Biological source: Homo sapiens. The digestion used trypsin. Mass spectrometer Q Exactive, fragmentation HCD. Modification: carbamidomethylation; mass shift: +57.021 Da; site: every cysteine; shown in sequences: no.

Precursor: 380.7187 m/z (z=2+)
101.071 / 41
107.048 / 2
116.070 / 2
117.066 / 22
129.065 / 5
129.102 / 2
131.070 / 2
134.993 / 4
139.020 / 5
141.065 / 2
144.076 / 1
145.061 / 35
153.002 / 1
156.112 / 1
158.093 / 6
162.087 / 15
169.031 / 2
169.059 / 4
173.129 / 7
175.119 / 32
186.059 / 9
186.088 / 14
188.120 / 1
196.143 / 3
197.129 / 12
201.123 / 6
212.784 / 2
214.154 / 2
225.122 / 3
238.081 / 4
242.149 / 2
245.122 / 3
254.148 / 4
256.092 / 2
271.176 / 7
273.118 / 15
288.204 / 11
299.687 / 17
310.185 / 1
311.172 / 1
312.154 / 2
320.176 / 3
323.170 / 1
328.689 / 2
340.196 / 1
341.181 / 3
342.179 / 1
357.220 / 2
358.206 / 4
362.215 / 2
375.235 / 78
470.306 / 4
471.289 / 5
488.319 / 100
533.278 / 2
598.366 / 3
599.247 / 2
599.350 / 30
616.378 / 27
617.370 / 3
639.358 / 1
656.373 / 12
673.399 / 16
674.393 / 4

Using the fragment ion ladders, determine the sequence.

The precursor m/z of 380.7187 at charge 2+ translates to a neutral mass of 759.423 Da.

y series (read from the C-terminus; start 19.018, water plus a proton):
y1 175.119: +156.101 = R
y2 288.204: +113.085 = L/I
y3 375.235: +87.031 = S
y4 488.319: +113.084 = L/I
y5 616.378: +128.059 = Q
y6 673.399: +57.021 = G
Step from the final y ion to the whole peptide (MH+): 87.03 = S

b series, read from the N-terminus, starting from a proton (1.007):
b2 145.061: +144.054 = a gap that may be G + S (this step gives no order)
b3 273.118: +128.057 = Q

Sequence matched: SGQLSLR (theoretical mass 759.424 Da). These steps cannot tell L from I.

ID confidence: 0.99
Fragment annotation: immonium Q (101.071) | a2 (117.066) | b2 (145.061) | y1-NH3 (158.093) | int(LS-CO) (173.129) | y1 (175.119) | int(GQ) (186.088) | int(LS) (201.123) | int(QL-CO) (214.154) | int(QL) (242.149) | a3 (245.122) | b3-NH3 (256.092) | y2-NH3 (271.176) | b3 (273.118) | y2 (288.204) | y5-H2O 2+ (299.687) | y6-NH3 2+ (328.689) | y3-H2O (357.220) | y3-NH3 (358.206) | y3 (375.235) | y4-H2O (470.306) | y4-NH3 (471.289) | y4 (488.319) | y5-H2O (598.366) | y5-NH3 (599.350) | y5 (616.378) | y6-NH3 (656.373) | y6 (673.399)